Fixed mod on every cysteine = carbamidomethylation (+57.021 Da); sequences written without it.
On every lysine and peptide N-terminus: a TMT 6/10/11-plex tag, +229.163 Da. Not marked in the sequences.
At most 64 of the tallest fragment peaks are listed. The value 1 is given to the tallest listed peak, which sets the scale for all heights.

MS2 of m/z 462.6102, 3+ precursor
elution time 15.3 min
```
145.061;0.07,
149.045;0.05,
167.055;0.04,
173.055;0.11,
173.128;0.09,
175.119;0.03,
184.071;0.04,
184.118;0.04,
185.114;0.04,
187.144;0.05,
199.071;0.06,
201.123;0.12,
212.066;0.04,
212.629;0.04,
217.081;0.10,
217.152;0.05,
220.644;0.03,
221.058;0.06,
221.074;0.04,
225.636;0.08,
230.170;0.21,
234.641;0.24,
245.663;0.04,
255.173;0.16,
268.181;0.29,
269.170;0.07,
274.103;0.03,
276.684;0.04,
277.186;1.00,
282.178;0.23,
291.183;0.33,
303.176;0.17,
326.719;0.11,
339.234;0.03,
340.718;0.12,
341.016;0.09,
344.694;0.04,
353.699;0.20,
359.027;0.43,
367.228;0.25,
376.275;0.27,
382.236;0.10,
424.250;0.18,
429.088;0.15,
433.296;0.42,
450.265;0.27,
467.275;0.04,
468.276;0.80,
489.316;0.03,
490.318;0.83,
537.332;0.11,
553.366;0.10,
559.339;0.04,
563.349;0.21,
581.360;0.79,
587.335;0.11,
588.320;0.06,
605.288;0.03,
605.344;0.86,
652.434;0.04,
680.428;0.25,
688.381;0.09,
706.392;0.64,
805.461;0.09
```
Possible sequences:
* HTIVTN(+0.98)GGK (prob. 0.99)
Modified residues: deamidation on N6 | Calculated mass: 1384.8080 Da | Mass error: +0.5 ppm | Intensity explained: 73% | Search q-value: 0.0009 | Measured neutral mass: 1384.809 Da
Peak labels: y(4) 605.344, y(3) 490.318, b(2) 468.276, b(3) 581.360, y(5) 706.392, y(2) 433.296, b(3)++ 291.183, b(2)-H2O 450.265, y(1) 376.275, b(1) 367.228, b(4) 680.428, b(2)++ 234.641, b(3)-H2O++ 282.178, b(3)-H2O 563.349, whole tag 230.170, y(5)++ 353.699, y(4)++ 303.176, internal VT 201.123, b(4)++ 340.718, internal N(+0.98)G 173.055, y(4)-H2O 587.335, b(5)-H2O++ 382.236, a(3) 553.366, internal TN(+0.98) 217.081, y(5)-H2O 688.381, y(6) 805.461, internal VT-CO 173.128, b(2)-H2O++ 225.636, internal N(+0.98)G-CO 145.061, internal TN(+0.98)-H2O 199.071, y(4)-NH3 588.320, y(2)++ 217.152, a(4) 652.434, y(3)++ 245.663, y(5)-H2O++ 344.694, b(1)++ 184.118, internal TN(+0.98)G 274.103, a(1) 339.234

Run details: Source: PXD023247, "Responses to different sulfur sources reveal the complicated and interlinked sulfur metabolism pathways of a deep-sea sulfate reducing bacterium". The sample material stems from Oceanidesulfovibrio marinus. The sample: run type: fraction series; strain: CS1; material: cells. Protease used: trypsin. Instrument used: Q Exactive Plus. Fragmentation used: HCD.